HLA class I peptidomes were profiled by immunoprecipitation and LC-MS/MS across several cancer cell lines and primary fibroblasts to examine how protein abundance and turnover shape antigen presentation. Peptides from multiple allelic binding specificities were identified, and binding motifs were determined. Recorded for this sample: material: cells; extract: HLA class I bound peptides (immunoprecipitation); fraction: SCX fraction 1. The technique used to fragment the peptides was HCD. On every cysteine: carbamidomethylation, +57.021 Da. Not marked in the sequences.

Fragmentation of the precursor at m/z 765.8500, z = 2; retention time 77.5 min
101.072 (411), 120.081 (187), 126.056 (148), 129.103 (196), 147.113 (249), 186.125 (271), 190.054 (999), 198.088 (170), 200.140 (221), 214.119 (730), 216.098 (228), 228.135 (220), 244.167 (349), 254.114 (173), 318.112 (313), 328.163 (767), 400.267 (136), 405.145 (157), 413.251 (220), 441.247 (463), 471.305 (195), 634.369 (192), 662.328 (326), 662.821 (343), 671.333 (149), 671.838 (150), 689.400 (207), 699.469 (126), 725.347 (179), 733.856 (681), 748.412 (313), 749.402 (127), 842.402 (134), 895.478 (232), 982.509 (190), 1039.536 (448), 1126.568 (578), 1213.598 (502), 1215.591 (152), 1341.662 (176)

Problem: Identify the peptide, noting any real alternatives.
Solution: {"(ac)-M(ox)QSSGSFNYARPK": 0.99}

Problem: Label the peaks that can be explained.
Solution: 147.113 -> y1, 244.167 -> y2, 400.267 -> y3, 471.305 -> y4, 634.369 -> y5, 748.412 -> y6, 895.478 -> y7, 982.509 -> y8, 1039.536 -> y9, 1126.568 -> y10, 1213.598 -> y11, 1341.662 -> y12, 671.333 -> y12++, 190.054 -> b1, 318.112 -> b2, 405.145 -> b3, 129.103 -> y1-H2O, 662.328 -> y12-H2O++, 662.821 -> y12-NH3++, 254.114 -> b2-CH4SO, 733.856 -> parent-CH4SO++, 198.088 -> int(QS-H2O), 216.098 -> int(QS), 101.072 -> imm(Q), 120.081 -> imm(F), 671.838 -> y12++ 13C

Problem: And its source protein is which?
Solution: Palladin (PALLD, Q8WX93), residues 723 to 735.

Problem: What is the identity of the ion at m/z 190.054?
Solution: Ion: b1. m/z: 190.054. Corresponds to the first residue (M), charge 1+.

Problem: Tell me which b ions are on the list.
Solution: b1, b2 and b3.